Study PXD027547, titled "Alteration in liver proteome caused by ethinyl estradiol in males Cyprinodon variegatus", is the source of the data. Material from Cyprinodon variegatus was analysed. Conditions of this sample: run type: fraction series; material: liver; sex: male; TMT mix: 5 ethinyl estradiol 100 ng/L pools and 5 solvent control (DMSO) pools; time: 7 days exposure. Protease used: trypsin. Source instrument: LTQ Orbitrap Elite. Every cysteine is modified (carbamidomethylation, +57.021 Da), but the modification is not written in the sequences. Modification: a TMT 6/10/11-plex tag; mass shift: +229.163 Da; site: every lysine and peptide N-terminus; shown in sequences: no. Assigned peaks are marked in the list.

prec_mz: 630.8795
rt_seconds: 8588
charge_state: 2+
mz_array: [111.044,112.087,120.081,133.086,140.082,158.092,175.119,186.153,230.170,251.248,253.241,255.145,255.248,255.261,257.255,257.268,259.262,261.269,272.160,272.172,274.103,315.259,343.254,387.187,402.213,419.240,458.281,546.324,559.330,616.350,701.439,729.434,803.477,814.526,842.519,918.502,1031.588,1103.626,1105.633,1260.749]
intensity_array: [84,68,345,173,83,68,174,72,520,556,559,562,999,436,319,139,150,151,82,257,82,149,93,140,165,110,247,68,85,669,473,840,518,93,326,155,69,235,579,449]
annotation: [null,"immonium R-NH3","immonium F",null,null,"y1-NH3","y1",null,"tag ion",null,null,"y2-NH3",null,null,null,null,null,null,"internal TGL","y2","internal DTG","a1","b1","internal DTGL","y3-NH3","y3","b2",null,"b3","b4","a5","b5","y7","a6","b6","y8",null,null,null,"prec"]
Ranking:
1. LDTGLLFPR | 0.99
Calculated mass: 1259.7441 Da
Explained intensity: 59%
Backbone bonds with an ion: 8 of 8
From protein: Beta-glucuronidase (A0A3Q2D076)
Residues: 17-25
Taxon: Cyprinodon variegatus
Observed mass: 1259.744 Da
Specificity: one end was not made by the enzyme
Stretches of unproven order: none